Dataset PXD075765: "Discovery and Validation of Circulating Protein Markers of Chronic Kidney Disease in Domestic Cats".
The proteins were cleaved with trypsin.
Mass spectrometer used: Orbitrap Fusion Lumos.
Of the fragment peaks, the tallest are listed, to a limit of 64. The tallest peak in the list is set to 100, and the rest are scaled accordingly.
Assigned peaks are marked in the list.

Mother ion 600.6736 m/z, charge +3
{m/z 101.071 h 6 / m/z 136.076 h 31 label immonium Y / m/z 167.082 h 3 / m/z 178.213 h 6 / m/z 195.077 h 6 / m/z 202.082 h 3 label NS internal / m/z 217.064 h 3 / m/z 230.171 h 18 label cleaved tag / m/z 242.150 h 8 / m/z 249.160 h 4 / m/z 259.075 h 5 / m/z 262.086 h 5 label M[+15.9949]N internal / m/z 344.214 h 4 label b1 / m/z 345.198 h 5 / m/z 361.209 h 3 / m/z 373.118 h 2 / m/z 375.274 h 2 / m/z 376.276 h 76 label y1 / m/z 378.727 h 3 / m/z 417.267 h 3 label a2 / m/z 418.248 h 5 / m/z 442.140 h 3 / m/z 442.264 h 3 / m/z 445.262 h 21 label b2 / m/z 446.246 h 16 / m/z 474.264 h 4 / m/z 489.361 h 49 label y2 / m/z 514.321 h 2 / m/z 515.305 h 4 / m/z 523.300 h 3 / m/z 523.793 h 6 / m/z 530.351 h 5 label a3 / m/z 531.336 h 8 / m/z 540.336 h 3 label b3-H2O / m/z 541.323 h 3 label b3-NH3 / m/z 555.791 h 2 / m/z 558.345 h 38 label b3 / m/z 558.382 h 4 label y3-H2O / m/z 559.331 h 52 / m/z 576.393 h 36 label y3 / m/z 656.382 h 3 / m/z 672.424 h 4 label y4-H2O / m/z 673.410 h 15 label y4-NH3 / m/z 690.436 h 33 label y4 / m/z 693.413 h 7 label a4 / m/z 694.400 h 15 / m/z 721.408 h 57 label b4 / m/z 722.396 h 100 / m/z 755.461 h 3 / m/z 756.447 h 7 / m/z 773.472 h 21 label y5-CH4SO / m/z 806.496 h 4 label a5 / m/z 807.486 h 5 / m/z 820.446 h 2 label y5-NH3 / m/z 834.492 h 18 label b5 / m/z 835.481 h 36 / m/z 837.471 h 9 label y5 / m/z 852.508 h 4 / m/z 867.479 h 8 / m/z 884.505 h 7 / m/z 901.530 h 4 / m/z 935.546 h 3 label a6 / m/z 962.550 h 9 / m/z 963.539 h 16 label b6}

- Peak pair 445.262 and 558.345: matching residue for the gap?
  The spacing of 113.083 matches leucine or isoleucine (L/I), whose residue mass is 113.084.

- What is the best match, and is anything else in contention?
  1. [+229.1629]-NTLYLEM[+15.9949]NSLK[+229.1629] (99%)

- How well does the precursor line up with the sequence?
  The deviation from the calculated m/z of 600.6708 is +4.7 ppm.

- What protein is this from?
  IgH variable region (A0A291NGW7), residues 96 to 106.

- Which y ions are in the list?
  y1, y2, y3, y4 and y5.

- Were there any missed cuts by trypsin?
  Zero missed sites.